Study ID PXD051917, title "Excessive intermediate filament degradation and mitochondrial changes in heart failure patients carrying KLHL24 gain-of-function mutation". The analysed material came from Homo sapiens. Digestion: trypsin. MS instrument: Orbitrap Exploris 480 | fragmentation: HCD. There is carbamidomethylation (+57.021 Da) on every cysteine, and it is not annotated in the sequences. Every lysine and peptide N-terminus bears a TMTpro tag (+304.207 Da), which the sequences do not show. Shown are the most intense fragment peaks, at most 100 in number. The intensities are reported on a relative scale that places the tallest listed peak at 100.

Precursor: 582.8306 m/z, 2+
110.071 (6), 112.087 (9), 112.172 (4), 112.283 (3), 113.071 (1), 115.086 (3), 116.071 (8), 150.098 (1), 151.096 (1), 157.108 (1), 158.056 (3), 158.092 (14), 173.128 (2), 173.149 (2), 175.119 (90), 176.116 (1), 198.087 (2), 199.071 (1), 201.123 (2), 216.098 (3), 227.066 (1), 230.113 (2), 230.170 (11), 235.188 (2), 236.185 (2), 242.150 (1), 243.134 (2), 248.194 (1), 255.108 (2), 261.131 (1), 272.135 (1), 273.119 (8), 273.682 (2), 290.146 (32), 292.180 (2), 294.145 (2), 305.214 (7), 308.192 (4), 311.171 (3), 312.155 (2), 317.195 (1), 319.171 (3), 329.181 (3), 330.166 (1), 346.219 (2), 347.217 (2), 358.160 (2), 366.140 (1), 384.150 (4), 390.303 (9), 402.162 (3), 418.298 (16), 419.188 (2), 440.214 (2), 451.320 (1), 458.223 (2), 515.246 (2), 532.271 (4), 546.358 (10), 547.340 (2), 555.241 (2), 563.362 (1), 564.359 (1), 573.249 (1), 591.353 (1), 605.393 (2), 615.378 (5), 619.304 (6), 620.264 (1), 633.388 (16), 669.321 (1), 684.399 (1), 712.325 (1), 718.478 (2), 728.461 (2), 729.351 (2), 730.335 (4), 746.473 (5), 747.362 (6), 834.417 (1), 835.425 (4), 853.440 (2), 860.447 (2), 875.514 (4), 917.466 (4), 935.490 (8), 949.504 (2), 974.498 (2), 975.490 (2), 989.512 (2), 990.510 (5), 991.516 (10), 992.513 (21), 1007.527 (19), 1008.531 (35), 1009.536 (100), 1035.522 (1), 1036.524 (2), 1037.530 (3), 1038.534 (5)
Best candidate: IQSLEDR (prob. 99%)
Modifications: only the fixed ones | Formula: C43[13C]7H86N12[15N]2O17 | Intensity explained: 45% | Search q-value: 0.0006 | Protein: EMILIN-2 (EMILIN2, Q9BXX0) | Organism: Homo sapiens | Order not shown by the fragments: none
Ions assigned:
175.119  y1+
290.146  y2+
419.188  y3+
532.271  y4+
619.304  y5+
747.362  y6+
418.298  b1+
546.358  b2+
633.388  b3+
746.473  b4+
875.514  b5+
157.108  y1-H2O+
158.092  y1-NH3+
272.135  y2-H2O+
273.119  y2-NH3+
402.162  y3-NH3+
515.246  y4-NH3+
729.351  y6-H2O+
730.335  y6-NH3+
615.378  b3-H2O+
728.461  b4-H2O+
390.303  a1+
605.393  a3+
718.478  a4+
311.171  internal QSL-H2O
312.155  internal SLE-H2O
329.181  internal QSL
330.166  internal SLE
358.160  internal LED
458.223  internal QSLE
112.087  imm R-NH3
305.214  tag ion